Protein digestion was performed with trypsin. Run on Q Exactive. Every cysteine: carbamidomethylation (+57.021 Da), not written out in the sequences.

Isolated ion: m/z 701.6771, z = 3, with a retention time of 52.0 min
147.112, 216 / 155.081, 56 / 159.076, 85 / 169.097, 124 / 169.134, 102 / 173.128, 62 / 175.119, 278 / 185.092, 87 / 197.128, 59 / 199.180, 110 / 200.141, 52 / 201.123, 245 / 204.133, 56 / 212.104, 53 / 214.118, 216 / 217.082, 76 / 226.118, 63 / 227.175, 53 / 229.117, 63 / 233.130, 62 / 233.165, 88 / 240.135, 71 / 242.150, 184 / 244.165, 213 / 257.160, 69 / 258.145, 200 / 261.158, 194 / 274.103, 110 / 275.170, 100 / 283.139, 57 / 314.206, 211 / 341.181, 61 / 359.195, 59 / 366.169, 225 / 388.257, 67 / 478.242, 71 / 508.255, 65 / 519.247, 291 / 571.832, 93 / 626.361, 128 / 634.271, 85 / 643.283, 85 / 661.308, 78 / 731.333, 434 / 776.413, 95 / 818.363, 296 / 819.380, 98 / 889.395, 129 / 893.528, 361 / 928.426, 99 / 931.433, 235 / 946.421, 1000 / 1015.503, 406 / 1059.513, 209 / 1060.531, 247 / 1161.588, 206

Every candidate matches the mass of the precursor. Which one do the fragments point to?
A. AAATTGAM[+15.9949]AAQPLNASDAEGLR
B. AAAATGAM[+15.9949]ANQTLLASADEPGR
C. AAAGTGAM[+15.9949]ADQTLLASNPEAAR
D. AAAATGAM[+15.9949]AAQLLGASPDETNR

Choose D, AAAATGAM[+15.9949]AAQLLGASPDETNR. b and y ions that find a matching peak: 2 for A, 5 for B, 2 for C and 12 for D.

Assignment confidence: secure
Fragment assignments: 159.076 [internal TG]; 175.119 [y1]; 185.092 [internal SP]; 199.180 [internal LL-CO]; 214.118 [b3]; 227.175 [internal LL]; 242.150 [internal QL]; 366.169 [y6^2+]; 519.247 [y4]; 634.271 [y5]; 643.283 [b8-H2O]; 661.308 [b8]; 731.333 [y6]; 818.363 [y7]; 889.395 [y8]; 928.426 [y9-H2O]; 931.433 [b11]; 946.421 [y9]; 1059.513 [y10]